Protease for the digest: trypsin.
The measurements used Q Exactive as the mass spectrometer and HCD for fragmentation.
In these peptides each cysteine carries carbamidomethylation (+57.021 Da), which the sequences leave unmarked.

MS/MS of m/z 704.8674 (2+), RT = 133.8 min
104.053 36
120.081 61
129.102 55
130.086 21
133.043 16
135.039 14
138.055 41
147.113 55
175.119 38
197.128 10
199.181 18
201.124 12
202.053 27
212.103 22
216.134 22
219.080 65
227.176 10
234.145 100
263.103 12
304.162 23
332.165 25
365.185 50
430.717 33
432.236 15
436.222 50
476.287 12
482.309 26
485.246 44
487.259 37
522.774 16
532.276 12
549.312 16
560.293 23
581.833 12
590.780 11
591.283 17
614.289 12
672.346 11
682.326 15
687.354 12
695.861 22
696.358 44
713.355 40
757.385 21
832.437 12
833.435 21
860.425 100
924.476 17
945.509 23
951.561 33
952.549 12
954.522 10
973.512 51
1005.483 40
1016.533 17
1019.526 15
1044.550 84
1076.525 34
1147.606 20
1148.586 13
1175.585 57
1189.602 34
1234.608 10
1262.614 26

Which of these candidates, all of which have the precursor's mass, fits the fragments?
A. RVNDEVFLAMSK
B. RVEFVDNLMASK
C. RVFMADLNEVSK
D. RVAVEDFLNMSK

The answer is A.

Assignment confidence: near certain
Peaks accounted for: y1+ 147.113, y2+ 234.145, y3+ 365.185, y4+ 436.222, y5+ 549.312, y8+ 924.476, b4+ 485.246, b5+ 614.289, b6+ 713.355, b7+ 860.425, b7++ 430.717, b8+ 973.512, b8++ 487.259, b9+ 1044.550, b9++ 522.774, b10+ 1175.585, b11+ 1262.614, y1-H2O+ 129.102, y1-NH3+ 130.086, y2-H2O+ 216.134, y5-NH3+ 532.276, y11-H2O+ 1234.608, a8+ 945.509, p-H2O++ 695.861, p-NH3++ 696.358, internal MS 219.080, imm M 104.053, imm F 120.081